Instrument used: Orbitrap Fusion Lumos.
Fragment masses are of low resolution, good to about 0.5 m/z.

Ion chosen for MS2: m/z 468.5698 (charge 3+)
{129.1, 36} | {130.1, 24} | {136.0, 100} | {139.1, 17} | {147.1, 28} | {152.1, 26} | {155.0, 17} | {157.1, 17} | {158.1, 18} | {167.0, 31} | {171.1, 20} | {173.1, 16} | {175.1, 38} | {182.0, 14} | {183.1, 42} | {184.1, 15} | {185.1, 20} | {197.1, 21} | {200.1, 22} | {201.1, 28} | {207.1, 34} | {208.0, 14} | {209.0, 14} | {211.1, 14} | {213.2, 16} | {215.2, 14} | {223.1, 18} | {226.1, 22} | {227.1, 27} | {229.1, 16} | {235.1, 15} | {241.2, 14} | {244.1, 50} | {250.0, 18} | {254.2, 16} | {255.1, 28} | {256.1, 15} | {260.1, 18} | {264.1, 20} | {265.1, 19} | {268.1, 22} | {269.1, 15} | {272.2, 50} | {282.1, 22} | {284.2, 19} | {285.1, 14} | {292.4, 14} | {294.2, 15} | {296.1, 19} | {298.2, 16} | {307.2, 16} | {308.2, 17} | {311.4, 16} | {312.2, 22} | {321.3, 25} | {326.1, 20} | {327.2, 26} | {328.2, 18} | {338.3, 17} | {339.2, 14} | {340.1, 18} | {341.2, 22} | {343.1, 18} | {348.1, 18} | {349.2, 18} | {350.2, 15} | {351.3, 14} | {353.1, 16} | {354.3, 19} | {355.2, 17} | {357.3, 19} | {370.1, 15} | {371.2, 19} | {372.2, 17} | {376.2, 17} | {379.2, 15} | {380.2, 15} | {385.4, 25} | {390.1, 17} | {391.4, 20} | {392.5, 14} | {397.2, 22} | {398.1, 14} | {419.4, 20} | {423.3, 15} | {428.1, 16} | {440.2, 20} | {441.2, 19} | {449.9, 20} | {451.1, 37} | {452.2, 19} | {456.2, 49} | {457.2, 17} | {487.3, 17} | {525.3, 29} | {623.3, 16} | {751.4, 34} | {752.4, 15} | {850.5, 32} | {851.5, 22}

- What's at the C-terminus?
  Arginine (R).

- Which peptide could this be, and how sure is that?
  LDQVVES[Phospho]PAIPR (near certain, 99%)

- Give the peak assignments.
  157.1 y1-H2O | 158.1 y1-NH3 | 175.1 y1 | 201.1 a2 | 211.1 b2-H2O | 229.1 b2 | 254.2 y2-H2O | 255.1 y2-NH3 | 272.2 y2 | 340.1 b3-NH3 | 456.2 b4 or y4 | 751.4 y7-H3PO4 | 752.4 y7-H3PO4 13C | 850.5 y8-H3PO4 or b8-H3PO4

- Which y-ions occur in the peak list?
  y1 and y2.

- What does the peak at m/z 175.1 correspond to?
  The peak at m/z 175.1 is the ion y1, which here means the last residue (R), charge 1+.

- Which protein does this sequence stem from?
  Ankyrin-1 (Ank1, Q02357), residues 846 to 857.